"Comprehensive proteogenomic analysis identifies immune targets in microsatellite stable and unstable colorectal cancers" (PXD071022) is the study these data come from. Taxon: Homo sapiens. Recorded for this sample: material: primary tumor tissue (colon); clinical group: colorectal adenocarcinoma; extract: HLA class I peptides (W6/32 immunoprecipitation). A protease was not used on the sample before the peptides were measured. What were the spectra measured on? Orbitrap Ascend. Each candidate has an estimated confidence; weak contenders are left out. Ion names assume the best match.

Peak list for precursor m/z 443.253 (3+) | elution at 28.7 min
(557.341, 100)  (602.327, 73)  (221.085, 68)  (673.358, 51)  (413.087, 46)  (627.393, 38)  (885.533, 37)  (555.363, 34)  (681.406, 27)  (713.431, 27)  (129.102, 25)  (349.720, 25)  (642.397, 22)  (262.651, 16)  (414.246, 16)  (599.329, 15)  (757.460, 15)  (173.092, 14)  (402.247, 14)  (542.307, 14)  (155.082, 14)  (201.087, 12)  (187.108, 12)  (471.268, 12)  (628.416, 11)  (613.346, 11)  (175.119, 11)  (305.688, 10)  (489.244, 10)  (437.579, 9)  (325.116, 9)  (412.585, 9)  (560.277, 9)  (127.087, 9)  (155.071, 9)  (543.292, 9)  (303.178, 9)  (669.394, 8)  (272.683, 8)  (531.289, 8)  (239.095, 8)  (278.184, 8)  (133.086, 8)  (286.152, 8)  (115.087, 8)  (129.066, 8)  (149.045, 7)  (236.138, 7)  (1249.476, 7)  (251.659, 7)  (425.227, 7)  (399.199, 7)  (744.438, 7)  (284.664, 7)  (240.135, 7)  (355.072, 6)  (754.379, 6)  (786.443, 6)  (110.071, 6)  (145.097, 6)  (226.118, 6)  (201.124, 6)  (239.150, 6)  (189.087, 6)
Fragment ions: 402.247: y3 +NRL; 531.289: y4 +E; 602.327: y5 +A; 673.358: y6 +A; 786.443: y7 +L; 286.152: b2 +RE; 414.246: b3 +K; 542.307: b4 +Q; 262.651: b4-H2O^2; 437.579: p-NH3^3
Possible peptides:
1. REKQLAAENRL | very strong
Modified residues: none
Calculated mass: 1326.7368 Da
Matched intensity: 21%
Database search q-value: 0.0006
From protein: Myosin-9 (MYH9, P35579)
Precursor neutral mass: 1326.737 Da
Residues whose order the peaks leave open: R1-E2, N9-L11